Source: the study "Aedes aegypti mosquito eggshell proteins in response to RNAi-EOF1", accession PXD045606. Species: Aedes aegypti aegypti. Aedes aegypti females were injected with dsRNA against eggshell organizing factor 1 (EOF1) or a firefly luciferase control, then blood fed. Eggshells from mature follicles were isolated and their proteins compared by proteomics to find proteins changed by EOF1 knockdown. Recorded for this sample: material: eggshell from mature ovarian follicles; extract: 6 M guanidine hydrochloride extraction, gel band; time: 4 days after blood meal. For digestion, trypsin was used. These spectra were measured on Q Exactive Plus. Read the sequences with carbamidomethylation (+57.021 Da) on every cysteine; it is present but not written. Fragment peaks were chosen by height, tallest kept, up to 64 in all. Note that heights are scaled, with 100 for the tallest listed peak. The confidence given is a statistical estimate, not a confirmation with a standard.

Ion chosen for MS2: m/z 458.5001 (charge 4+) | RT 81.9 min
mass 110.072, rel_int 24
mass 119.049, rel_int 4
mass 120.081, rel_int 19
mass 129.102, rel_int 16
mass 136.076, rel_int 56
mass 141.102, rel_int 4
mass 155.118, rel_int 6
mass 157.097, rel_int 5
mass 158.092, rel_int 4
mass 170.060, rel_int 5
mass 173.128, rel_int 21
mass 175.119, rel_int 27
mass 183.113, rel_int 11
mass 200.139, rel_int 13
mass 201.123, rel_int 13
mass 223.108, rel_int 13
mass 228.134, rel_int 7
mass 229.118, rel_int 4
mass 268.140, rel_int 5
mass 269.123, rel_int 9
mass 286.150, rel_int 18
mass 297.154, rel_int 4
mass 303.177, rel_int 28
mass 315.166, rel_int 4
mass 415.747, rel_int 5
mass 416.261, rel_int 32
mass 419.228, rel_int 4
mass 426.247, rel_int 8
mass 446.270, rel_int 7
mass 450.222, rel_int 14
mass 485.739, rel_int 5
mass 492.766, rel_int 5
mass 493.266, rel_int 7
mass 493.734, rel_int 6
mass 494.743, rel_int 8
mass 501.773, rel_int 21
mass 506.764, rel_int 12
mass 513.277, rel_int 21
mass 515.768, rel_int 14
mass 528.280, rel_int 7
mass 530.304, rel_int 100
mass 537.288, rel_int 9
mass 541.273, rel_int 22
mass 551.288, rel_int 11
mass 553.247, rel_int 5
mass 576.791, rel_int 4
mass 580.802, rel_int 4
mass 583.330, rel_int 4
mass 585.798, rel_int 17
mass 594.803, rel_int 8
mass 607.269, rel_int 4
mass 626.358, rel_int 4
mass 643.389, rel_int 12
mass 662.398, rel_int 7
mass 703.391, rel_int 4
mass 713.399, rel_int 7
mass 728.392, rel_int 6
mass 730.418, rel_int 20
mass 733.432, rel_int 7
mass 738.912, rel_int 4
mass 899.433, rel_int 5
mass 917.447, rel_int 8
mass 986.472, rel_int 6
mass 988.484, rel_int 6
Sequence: ERKPFGSDLASLNIQR [50%] / ERKPFGSDLASINIQR [50%]
Measured neutral mass: 1829.971 Da
Assignments, assuming the first: 120.081 imm(F) | 158.092 y1-NH3 | 173.128 internal SL-CO | 175.119 y1 | 183.113 internal SL-H2O | 200.139 internal LN-CO | 201.123 internal SL | 228.134 internal LN | 229.118 internal DL | 269.123 b2-NH3 | 286.150 b2 | 297.154 internal SLN-H2O | 303.177 y2 | 315.166 internal SLN | 416.261 y3 | 450.222 b8-H2O++ | 506.764 b9-H2O++ | 513.277 y4-NH3 | 515.768 b9++ | 530.304 y4 | 551.288 b10++ | 585.798 b11-H2O++ | 594.803 b11++ | 626.358 y5-NH3 | 643.389 y5 | 713.399 y6-NH3 | 730.418 y6 | 899.433 b8-H2O | 917.447 b8